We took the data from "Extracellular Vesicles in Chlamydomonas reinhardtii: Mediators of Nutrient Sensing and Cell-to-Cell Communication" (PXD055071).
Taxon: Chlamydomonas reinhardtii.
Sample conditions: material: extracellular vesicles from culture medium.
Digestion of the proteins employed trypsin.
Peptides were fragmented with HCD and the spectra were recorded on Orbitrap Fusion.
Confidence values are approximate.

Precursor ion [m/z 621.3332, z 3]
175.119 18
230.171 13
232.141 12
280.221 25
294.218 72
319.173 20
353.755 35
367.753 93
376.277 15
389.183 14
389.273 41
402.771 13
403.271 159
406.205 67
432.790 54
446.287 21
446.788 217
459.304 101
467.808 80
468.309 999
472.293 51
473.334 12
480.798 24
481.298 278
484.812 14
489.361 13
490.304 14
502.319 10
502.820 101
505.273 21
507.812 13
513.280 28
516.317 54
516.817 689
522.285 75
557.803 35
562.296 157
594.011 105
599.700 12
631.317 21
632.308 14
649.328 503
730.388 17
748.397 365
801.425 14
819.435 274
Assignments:
  175.119 y1 +R
  232.141 y2 +G
  319.173 y3 +S
  406.205 y4 +S
  505.273 y5 +V
  562.296 y6 +G
  649.328 y7 +S
  748.397 y8 +V
  819.435 y9 +A
  294.218 b1(2+) +(+229.16)-K(+229.16)
  367.753 b2(2+) +F
  403.271 b3(2+) +A
  446.788 b4(2+) +S
  522.285 b5(2+) +C(+47.98)
  557.803 b6(2+) +A
  389.183 y4-NH3
  631.317 y7-H2O
  632.308 y7-NH3
  730.388 y8-H2O
  801.425 y9-H2O
  513.280 b5-H2O(2+)
  230.171 whole tag
Proposed sequence: (+229.16)-K(+229.16)FASC(+47.98)AVSGVSSGR
P(correct): 0.90
Precursor mass error: +0.4 ppm | Explained intensity: 44% | Species: Chlamydomonas reinhardtii | Precursor neutral mass: 1860.978 Da